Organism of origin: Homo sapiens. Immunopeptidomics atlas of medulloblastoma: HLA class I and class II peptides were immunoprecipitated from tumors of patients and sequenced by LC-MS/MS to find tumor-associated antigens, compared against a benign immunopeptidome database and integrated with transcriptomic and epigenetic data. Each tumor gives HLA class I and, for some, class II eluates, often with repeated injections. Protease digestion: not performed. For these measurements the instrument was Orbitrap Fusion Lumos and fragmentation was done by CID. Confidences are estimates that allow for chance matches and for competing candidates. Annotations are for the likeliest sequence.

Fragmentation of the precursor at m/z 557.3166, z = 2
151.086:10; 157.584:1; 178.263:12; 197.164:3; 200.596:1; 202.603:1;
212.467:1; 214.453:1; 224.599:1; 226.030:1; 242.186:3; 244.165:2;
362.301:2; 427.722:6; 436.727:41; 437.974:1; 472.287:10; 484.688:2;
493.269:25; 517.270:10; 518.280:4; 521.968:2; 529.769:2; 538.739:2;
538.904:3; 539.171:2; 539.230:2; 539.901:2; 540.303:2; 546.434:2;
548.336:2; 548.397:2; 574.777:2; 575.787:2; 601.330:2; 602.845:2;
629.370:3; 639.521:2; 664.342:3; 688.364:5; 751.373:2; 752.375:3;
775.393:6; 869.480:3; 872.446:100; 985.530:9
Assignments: 472.287 is y4 | 601.330 is y5 | 688.364 is y6 | 775.393 is y7 | 872.446 is y8 | 436.727 is y8 2+ | 985.530 is y9 | 493.269 is y9 2+ | 242.186 is b2 | 427.722 is y8-H2O 2+
Putative peptide: KLPSSEPLSR [0.99]
Modified residues: none
Chemical formula: C48H84N14O16
Calculated mass: 1112.6190 Da
Mass error: -0.3 ppm
Matched intensity: 67%
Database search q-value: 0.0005
Protein match: Sarcospan (SSPN, Q14714)
Residues: 165-174
Protein's organism: Homo sapiens
Precursor neutral mass: 1112.619 Da